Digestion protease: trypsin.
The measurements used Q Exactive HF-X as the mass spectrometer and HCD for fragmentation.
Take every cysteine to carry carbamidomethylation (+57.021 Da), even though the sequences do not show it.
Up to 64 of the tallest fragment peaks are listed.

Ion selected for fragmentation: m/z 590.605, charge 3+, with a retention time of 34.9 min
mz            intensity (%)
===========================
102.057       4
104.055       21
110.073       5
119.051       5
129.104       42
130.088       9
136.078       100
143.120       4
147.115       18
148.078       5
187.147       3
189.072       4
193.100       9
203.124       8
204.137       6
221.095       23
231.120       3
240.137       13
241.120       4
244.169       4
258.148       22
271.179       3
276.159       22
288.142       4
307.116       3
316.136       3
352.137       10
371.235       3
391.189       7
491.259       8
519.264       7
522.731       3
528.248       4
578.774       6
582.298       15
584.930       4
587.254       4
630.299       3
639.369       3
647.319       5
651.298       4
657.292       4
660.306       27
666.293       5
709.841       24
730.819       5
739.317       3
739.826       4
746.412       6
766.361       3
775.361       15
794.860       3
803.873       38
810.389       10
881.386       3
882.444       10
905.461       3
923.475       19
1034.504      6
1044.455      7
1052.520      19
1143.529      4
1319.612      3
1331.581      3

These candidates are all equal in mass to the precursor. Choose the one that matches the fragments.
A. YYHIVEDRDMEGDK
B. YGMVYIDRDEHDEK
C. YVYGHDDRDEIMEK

Answer: B

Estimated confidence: 0.99
Assigned peaks:
| m/z | ion |
|---|---|
| 136.078 | Y immonium |
| 129.104 | y1-18 |
| 803.873 | y13^2+ |
| 660.306 | y10^2+ |
| 709.841 | y11^2+ |
| 221.095 | b2 |
| 258.148 | y2-18 |
| 276.159 | y2 |
| 104.055 | M immonium |
| 147.115 | y1 |
| 775.361 | y12^2+ |
| 352.137 | b3 |
| 130.088 | y1-17 |
| 193.100 | a2 |
| 491.259 | int VYID |
| 203.124 | int MV-28 |
| 391.189 | y3 |
| 578.774 | y9^2+ |
| 110.073 | H immonium |
| 288.142 | int GMV |
| 102.057 | E immonium |
| 528.248 | y4 |
| 657.292 | y5 |
| 189.072 | int GM |
| 651.298 | y10-18^2+ |
| 584.930 | precursor-17^3+ |
| 766.361 | y12-18^2+ |
| 794.860 | y13-18^2+ |
| 231.120 | int MV |
| 739.317 | b12-17^2+ |
| 1319.612 | y10 |
Likely also present: KELYQGWEK, charge 2, m/z 590.81; its peaks: b3 371.235, y4 519.264, y5 647.319, y6 810.389, b7 905.461, y7 923.475, b8 1034.504, y8 1052.520